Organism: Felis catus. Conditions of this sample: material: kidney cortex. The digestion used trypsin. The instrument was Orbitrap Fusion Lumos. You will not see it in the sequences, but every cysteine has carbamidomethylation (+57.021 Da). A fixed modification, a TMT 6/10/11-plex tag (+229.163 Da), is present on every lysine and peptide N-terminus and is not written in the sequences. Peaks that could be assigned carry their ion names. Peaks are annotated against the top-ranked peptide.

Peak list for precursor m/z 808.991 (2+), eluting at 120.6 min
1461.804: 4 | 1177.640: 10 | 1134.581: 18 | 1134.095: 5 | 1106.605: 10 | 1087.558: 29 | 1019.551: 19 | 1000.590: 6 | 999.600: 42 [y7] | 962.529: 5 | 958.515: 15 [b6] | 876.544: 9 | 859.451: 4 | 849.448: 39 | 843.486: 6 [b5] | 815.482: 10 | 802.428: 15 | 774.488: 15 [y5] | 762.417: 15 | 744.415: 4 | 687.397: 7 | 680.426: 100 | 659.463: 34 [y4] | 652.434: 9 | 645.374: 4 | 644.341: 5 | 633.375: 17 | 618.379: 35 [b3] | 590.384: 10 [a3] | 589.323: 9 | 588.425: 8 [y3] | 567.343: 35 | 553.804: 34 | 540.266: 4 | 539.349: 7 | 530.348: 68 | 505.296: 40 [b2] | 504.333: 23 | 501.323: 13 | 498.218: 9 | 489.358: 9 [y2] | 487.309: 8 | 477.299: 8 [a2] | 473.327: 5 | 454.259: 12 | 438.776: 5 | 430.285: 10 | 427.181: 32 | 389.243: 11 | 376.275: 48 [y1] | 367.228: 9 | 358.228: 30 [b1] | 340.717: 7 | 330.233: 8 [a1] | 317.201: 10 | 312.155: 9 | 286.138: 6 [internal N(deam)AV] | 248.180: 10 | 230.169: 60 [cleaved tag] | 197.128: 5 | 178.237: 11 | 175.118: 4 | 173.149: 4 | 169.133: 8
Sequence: QFLPQN(deam)AVLK
Assignment confidence: firm
PTMs: deamidation on N6
Protein match: Lipase A, lysosomal acid type (LIPA, A0ABI7WC50)
Location: 358-367
Taxon: Felis catus
Observed mass: 1615.967 Da
Residues whose order the peaks leave open: P4-Q5